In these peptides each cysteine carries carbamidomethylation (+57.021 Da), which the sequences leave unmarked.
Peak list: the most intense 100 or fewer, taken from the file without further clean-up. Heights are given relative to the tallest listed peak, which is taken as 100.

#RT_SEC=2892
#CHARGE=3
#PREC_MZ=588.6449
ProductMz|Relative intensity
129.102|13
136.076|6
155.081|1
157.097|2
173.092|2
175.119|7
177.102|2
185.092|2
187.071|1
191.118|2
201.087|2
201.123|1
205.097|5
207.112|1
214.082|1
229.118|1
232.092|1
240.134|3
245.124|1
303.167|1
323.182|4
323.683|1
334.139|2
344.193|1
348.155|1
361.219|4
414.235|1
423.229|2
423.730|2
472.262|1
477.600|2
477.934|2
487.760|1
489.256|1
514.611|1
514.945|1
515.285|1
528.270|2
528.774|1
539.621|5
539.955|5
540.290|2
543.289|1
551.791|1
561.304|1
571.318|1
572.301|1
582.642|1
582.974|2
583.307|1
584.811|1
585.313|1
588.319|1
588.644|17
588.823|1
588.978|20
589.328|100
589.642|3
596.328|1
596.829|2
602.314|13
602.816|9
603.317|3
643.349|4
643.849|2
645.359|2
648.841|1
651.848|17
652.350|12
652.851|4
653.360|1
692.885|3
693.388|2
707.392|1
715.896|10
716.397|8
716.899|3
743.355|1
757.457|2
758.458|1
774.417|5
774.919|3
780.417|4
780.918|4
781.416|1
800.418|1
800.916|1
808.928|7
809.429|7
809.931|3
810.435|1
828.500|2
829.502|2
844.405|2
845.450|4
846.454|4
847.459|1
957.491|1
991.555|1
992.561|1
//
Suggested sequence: FGEKVTQLTDRWQR, 99%
Mods: none
Molecular formula: C78H122N24O23
Calculated monoisotopic mass: 1762.9115 Da
Bond coverage: 10 of 13
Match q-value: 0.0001
From protein: Desmoplakin (DSP, P15924)
Observed mass: 1762.913 Da
Labelled peaks:
- y1, 175.119
- y3, 489.256
- y4, 645.359
- y4++, 323.182
- y7++, 487.760
- y8++, 551.791
- y9++, 602.314
- y10++, 651.848
- y11++, 715.896
- y11+++, 477.600
- y12++, 780.417
- y13++, 808.928
- y13+++, 539.621
- b2, 205.097
- b3, 334.139
- b5, 561.304
- y5-NH3, 743.355
- y6-NH3, 844.405
- y7-NH3, 957.491
- y13-NH3++, 800.418
- b5-H2O, 543.289
- a2, 177.102
- parent-H2O+++, 582.642
- parent+++, 588.644
- internal GE, 187.071
- internal VT, 201.123
- internal GEKV, 414.235
- y4++ iso1, 323.683
- y11+++ iso1, 477.934
- y13+++ iso1, 539.955
- y13+++ iso2, 540.290
- parent-H2O+++ iso1, 582.974
- parent-H2O+++ iso2, 583.307
- parent+++ iso1, 588.978
- y9++ iso1, 602.816
- y9++ iso2, 603.317
- y10++ iso1, 652.350
- y10++ iso2, 652.851
- y11++ iso1, 716.397
- y11++ iso2, 716.899
- y12++ iso1, 780.918
- y12++ iso2, 781.416
- y13-NH3++ iso1, 800.916
- y13++ iso1, 809.429
- y13++ iso2, 809.931
- y13++ iso3, 810.435

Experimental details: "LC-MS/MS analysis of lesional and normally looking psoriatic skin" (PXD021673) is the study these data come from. The specimen is from Homo sapiens. Recorded for this sample: material: healthy skin; clinical group: healthy volunteer. Enzyme used for proteolysis: trypsin. How were the spectra acquired? On Q Exactive, using HCD.